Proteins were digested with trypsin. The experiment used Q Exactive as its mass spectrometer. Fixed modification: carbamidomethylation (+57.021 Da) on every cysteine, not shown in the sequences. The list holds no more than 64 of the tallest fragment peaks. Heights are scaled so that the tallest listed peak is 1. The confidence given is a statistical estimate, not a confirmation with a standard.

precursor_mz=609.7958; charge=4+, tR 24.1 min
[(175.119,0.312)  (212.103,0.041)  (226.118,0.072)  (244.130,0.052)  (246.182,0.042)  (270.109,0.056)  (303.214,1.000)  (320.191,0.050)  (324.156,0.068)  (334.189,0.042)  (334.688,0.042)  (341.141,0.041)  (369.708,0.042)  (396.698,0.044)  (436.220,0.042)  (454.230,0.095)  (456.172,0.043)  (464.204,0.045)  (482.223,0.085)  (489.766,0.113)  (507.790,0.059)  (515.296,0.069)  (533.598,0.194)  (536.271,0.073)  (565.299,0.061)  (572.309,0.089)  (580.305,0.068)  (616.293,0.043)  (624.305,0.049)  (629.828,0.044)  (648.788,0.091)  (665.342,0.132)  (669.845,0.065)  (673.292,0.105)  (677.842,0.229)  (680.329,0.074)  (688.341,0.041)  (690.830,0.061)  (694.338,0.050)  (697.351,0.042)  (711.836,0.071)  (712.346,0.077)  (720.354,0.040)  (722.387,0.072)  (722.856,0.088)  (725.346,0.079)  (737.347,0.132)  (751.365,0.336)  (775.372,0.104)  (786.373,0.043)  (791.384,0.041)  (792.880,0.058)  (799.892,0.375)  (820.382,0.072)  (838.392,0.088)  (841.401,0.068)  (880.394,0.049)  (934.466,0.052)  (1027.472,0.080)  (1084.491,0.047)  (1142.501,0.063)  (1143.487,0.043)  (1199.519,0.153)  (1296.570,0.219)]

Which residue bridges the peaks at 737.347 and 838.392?
The match is threonine (T): gap 101.045, residue mass 101.048.

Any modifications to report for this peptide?
Yes. Mods: acetylation on the N-terminus.

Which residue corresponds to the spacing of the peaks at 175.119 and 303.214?
The peaks are 128.095 apart, matching lysine (K) with residue mass 128.095.

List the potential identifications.
1) (+42.01)-ADKPPEGTPGDADELRTEPDKR, 99%

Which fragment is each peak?
| m/z | ion |
|---|---|
| 175.119 | y1 +R |
| 303.214 | y2 +K |
| 515.296 | y4 +PD |
| 507.790 | y8^2+ |
| 572.309 | y9^2+ +E |
| 629.828 | y10^2+ +D |
| 665.342 | y11^2+ +A |
| 722.856 | y12^2+ +D |
| 751.365 | y13^2+ +G |
| 799.892 | y14^2+ +P |
| 533.598 | y14^3+ |
| 454.230 | b4 |
| 680.329 | b6 +PE |
| 737.347 | b7 +G |
| 838.392 | b8 +T |
| 791.384 | y14-17^2+ |
| 436.220 | b4-18 |
| 820.382 | b8-18 |
| 244.130 | int. DK |
| 270.109 | int. PGD |
| 324.156 | int. PPE |
| 456.172 | int. PGDAD |
| 482.223 | int. PPEGT |

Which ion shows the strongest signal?
m/z 303.214 corresponds to y2, i.e. the last 2 residues (KR), charge 1+.

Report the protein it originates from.
Major sperm protein (M513_06842, A0A085M4Y3), residues 2 to 23.